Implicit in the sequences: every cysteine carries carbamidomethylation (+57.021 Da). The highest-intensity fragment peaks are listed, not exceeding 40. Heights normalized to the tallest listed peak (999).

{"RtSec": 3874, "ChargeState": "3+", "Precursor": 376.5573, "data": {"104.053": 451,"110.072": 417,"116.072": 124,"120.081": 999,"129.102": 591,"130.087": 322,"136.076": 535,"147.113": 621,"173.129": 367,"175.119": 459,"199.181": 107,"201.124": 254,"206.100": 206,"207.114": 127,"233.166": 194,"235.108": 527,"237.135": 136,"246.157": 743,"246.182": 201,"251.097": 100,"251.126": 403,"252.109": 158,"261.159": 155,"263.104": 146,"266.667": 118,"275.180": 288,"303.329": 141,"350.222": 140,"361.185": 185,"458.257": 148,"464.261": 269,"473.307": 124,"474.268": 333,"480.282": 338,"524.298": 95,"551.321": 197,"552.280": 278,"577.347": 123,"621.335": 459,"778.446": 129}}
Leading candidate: LVHNLASFVK (99%)
Molecular formula: C53H86N14O13 | Error: +0.2 ppm | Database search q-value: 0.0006 | Peptide ends: one end was not made by the enzyme | Order not fixed by the main ion series: L1-V2, S7-F8
Explained peaks:
mz,ion
147.113,y1
246.182,y2
480.282,y4
551.321,y5
778.446,y7
458.257,y8 2+
350.222,b3
464.261,b4
577.347,b5
129.102,y1-H2O
130.087,y1-NH3
110.072,imm(H)
120.081,imm(F)

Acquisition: Cleaved with trypsin. The fragments were produced by HCD.